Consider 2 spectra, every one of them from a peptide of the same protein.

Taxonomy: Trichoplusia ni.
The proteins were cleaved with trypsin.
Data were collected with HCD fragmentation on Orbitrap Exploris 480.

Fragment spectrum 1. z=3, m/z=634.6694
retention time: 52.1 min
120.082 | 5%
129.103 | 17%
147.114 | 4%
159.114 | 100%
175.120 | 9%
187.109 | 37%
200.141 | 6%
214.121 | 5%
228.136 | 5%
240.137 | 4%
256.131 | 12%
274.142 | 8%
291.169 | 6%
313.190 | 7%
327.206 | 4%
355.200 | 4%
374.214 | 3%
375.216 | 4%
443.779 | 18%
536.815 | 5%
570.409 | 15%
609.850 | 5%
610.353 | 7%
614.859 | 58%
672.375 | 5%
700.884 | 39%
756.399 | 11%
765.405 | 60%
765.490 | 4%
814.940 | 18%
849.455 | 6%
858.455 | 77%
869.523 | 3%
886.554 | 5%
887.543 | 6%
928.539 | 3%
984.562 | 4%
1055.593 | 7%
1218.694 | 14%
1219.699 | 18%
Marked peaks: 175.120 y1 +R | 886.554 y7 | 443.779 y7++ | 536.815 y9++ +AD | 614.859 y11++ +GV | 672.375 y12++ +D | 700.884 y13++ +G | 765.405 y14++ +E | 814.940 y15++ +V | 858.455 y16++ +S | 187.109 b2 +SV | 274.142 b3 +S | 869.523 y7-NH3 | 984.562 y8-NH3 | 1055.593 y9-NH3 | 756.399 y14-H2O++ | 849.455 y16-H2O++ | 256.131 b3-H2O | 355.200 b4-H2O | 159.114 a2 | 228.136 GVA internal
Proposed sequence: SVSVEGDGVADVETLLRR (confidence 99%)

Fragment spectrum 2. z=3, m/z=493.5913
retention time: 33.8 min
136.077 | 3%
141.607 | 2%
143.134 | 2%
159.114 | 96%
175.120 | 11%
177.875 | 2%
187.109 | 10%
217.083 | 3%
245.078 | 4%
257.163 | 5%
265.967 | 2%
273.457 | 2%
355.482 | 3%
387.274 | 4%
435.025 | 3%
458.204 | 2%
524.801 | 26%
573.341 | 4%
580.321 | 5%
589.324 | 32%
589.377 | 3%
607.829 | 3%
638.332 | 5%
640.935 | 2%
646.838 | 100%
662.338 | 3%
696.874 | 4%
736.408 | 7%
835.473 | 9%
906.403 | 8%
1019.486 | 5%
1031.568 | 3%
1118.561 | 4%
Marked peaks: 175.120 y1 +R | 387.274 y3 +IV | 573.341 y5 +GE | 736.408 y6 +Y | 835.473 y7 +V | 524.801 y9++ +GR | 589.324 y10++ +E | 646.838 y11++ +D | 187.109 b2 +SV | 257.163 y2-NH3 | 1031.568 y9-NH3 | 580.321 y10-H2O++ | 159.114 a2 | 217.083 DE-CO internal | 245.078 DE internal | 458.204 DEGR internal | 136.077 Y immonium
Proposed sequence: SVDEGRVYGEIVR (confidence 99%)

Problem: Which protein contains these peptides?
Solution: Calsyntenin-1 (LOC113495942, A0A7E5VQW4).

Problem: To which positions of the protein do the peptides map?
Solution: SVDEGRVYGEIVR (148-160), SVSVEGDGVADVETLLRR (550-567).

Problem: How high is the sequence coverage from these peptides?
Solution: 31 of 967 residues; coverage 3%.